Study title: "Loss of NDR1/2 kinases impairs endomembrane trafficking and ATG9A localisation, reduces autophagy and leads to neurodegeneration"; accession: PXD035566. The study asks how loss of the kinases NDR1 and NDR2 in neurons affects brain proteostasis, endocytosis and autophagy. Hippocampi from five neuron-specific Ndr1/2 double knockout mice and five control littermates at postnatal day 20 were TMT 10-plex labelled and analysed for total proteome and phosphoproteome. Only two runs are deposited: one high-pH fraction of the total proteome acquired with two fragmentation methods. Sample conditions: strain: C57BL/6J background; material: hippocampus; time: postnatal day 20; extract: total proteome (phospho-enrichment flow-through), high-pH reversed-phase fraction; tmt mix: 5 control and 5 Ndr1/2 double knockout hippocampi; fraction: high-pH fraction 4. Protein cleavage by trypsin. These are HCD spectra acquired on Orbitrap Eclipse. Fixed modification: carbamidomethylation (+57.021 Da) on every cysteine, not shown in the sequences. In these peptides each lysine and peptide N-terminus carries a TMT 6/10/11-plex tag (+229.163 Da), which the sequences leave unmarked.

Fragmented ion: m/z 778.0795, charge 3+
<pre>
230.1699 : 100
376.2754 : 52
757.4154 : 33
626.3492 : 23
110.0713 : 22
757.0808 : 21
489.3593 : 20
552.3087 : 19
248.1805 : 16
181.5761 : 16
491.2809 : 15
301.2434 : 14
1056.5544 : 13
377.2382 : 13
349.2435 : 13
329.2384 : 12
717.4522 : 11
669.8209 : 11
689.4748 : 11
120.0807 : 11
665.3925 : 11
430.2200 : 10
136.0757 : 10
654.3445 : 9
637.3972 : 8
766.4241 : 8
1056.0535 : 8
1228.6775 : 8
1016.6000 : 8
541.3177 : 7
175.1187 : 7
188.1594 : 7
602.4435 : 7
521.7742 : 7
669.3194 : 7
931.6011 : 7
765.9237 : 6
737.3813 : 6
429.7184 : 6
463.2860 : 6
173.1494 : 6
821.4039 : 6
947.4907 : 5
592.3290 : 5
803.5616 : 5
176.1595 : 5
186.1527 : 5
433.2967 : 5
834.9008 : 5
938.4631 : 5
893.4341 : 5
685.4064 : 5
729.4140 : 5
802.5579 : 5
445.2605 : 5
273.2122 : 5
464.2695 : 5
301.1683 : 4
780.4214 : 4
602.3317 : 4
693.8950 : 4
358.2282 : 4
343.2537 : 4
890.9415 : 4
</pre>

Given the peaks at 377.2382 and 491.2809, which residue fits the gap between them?
The observed gap, 114.0427, agrees with the residue mass of asparagine (N), 114.0429.

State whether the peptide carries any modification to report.
The answer is yes: oxidation on M4.

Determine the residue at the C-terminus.
The residue is lysine (K).

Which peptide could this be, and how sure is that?
FNYM(ox)AEREDELSLIK
Posterior probability: 99%
Other possibilities: none found

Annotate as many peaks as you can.
imm. F 120.08 | imm. Y 136.08 | tag ion 230.17 | a1+ 349.24 | y1+ 376.28 | b1+ 377.24 | a2+ 463.29 | y2+ 489.36 | b2+ 491.28 | y3+ 602.44 | a3+ 626.35 | b3+ 654.34 | y4+ 689.47 | b4-CH4SO+ 737.38 | y11++ 766.42 | y5+ 802.56 | y6+ 931.60

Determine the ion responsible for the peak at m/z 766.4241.
That's y11++ at m/z 766.4241, in other words the last 11 residues (AEREDELSLIK), charge 2+.

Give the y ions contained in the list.
y1, y2, y3, y4, y5, y6 and y11.

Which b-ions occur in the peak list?
b1, b2 and b3.